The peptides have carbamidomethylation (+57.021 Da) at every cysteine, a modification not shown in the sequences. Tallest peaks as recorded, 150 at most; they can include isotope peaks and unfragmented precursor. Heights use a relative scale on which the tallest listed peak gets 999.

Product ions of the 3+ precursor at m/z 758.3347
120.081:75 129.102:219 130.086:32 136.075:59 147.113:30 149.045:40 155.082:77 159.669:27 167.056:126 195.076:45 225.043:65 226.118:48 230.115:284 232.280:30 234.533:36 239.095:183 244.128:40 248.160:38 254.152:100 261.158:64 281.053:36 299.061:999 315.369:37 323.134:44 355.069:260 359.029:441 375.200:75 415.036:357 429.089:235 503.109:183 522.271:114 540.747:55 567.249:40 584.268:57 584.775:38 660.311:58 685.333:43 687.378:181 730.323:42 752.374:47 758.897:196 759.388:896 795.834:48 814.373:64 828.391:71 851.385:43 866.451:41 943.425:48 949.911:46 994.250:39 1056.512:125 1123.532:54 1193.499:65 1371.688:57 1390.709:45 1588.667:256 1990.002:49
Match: TQFHTVNHDSYEEYFNNK (confident, 99%)
Calculated mass: 2271.9821 Da
Precursor error: +0.1 ppm
Matched intensity: 25%
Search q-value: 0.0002
Species: Trichoplusia ni
Neutral mass: 2271.982 Da
Residues the ladder does not order: T1-Q2, F3-N7, H8-D9
Peak assignments: {"230.115": "b2", "1588.667": "b13", "129.102": "y1-H2O", "522.271": "y4", "375.200": "y3", "120.081": "imm(F)", "828.391": "b7", "1193.499": "y9", "261.158": "y2", "814.373": "y6", "136.075": "imm(Y)", "584.268": "b10++", "540.747": "b9++", "943.425": "y7", "949.911": "b15++", "685.333": "y5", "730.323": "b12++", "244.128": "y2-NH3", "584.775": "b10++ isotope", "130.086": "y1-NH3", "147.113": "y1"}

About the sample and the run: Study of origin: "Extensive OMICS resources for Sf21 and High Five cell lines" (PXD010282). Species in the dataset: Spodoptera frugiperda and Trichoplusia ni. The peptides result from digestion with trypsin. Fragment m/z values are singly charged equivalents where a charge could be assigned, and as recorded otherwise.